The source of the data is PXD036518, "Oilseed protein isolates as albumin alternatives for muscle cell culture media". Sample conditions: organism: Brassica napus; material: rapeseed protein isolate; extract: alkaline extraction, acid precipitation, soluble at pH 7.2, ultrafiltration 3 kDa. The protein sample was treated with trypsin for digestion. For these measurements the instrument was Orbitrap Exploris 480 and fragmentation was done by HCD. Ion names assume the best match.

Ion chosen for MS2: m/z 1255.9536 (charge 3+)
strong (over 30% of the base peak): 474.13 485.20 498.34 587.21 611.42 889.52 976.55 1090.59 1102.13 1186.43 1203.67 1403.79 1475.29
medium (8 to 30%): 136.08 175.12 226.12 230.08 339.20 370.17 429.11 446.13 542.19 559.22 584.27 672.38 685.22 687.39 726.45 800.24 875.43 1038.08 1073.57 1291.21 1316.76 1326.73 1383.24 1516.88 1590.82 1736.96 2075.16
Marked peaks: 1090.59 is y9, 498.34 is y4, 1203.67 is y10, 587.21 is b5, 474.13 is b4, 611.42 is y5, 1403.79 is y12, 1475.29 is y26^2+, 976.55 is y8, 485.20 is int PSNAD, 889.52 is y7, 1102.13 is y19^2+, 1186.43 is b11, 726.45 is y6, 2075.16 is y18, 559.22 is a5, 1516.88 is y13, 446.13 is a4, 1316.76 is y11, 230.08 is int DN, 175.12 is y1, 800.24 is b7-17, 1038.08 is y18^2+, 685.22 is b6-17, 226.12 is int PQ, 1736.96 is y15, 1073.57 is y9-17, 339.20 is int PQL, 136.08 is imm(Y), 370.17 is int PSNA, 584.27 is int PSNADV, 672.38 is int PQLGYI, 1383.24 is y24^2+
Assignment: C[Pyro-carbamidomethyl]TDNLDDPSNADVYKPQLGYISILNSYDLPILR
Est. probability: 0.70
Also possible: none
Neutral mass: 3764.839 Da